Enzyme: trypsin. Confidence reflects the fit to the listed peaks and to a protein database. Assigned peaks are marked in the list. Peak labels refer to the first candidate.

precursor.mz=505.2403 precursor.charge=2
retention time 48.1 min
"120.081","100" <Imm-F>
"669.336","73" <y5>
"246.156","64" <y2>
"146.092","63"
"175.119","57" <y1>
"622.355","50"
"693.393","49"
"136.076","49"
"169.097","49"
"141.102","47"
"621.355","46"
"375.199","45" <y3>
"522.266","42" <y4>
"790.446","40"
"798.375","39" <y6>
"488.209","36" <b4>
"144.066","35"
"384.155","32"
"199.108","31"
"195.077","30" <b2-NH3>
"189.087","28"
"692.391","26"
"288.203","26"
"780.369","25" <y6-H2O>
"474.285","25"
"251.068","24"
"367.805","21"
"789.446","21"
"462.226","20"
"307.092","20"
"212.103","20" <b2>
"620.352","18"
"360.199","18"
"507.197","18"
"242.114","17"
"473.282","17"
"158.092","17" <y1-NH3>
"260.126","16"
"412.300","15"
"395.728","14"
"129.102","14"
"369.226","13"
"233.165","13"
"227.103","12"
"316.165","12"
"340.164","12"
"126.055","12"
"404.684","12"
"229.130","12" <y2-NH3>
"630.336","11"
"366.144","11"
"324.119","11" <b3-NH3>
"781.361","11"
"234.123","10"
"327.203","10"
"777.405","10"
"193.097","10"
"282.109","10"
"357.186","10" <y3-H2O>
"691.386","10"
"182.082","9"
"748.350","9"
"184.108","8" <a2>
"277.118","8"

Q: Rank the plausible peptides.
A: NPEFFEAR (prob. 0.99)

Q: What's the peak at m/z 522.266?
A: The signal at m/z 522.266 corresponds to y4, namely the last 4 residues (FEAR), charge 1+.

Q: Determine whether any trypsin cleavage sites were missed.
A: No.

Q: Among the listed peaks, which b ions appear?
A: b2 and b4.

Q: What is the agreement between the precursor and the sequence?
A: Calc. m/z 505.2405, error -0.4 ppm.